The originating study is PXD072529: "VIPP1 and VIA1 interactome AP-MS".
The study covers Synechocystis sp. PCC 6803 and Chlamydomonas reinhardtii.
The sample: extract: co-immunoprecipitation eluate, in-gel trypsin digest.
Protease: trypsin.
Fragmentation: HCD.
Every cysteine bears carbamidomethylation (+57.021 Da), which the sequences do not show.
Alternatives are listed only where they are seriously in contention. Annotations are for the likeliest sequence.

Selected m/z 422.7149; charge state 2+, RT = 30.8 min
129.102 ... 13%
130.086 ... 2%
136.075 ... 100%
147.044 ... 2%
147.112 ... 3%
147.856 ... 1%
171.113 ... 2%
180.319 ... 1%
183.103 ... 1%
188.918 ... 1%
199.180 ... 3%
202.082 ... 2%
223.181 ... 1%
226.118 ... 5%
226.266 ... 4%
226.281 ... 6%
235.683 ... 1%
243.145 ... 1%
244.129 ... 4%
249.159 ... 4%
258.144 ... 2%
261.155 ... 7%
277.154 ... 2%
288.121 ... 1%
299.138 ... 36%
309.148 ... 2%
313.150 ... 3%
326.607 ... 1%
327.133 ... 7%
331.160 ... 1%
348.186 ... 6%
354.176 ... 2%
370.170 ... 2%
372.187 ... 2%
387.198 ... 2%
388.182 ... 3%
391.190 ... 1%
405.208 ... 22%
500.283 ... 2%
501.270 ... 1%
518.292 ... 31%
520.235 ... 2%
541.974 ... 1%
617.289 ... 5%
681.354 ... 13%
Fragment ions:
147.112  y1 +K
261.155  y2 +N
348.186  y3 +S
405.208  y4 +G
518.292  y5 +I
681.354  y6 +Y
327.133  b2 +YY
129.102  y1-H2O
130.086  y1-NH3
243.145  y2-H2O
244.129  y2-NH3
331.160  y3-NH3
387.198  y4-H2O
388.182  y4-NH3
500.283  y5-H2O
501.270  y5-NH3
299.138  a2
171.113  int IG
202.082  int SN
249.159  int YI-CO
258.144  int IGS
277.154  int YI
372.187  int IGSN
136.075  imm(Y)
Plausible peptides:
- YYIGSNK, 99%
PTMs: none
Elemental formula: C39H57N9O12
Calculated mass: 843.4127 Da
Mass error: +3.1 ppm
Cleavages seen: 6 of 6
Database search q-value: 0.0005
Protein: NAD(P)-binding domain-containing protein (CHLRE_02g083800v5, A0A2K3E0N9)
Neutral mass: 843.415 Da
Order taken from the database: none